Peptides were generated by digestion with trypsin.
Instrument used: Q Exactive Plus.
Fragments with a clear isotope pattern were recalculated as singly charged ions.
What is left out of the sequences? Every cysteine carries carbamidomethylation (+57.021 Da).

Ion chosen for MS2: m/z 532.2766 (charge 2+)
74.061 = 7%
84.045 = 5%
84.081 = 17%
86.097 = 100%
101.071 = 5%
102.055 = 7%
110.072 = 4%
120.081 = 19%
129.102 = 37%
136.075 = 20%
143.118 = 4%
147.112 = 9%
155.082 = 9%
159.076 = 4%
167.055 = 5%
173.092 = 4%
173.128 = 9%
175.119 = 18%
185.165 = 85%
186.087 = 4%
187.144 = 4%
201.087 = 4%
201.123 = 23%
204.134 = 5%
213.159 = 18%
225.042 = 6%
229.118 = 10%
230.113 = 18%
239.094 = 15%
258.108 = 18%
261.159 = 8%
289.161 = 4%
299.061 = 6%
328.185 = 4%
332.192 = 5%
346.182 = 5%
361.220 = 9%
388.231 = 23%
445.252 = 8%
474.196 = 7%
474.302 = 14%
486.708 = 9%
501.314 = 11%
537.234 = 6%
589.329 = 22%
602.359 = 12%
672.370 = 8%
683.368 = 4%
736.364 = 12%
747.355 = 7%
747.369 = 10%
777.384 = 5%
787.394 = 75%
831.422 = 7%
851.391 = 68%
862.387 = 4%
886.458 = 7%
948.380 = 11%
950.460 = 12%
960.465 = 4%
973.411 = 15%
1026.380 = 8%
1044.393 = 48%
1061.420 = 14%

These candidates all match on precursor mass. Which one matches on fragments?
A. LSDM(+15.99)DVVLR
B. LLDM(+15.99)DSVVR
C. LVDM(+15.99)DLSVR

C; LVDM(+15.99)DLSVR. The b and y ions that match come to 3 for A, 2 for B and 9 for C.

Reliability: 99%
Identified fragments:
  86.097 imm. L/I
  175.119 y1
  185.165 a2
  213.159 b2
  328.185 b3
  361.220 y3
  474.302 y4
  589.329 y5
  672.370 y6-CH4SO
  736.364 y6
  787.394 y7-CH4SO
  851.391 y7
  886.458 y8-CH4SO
  950.460 y8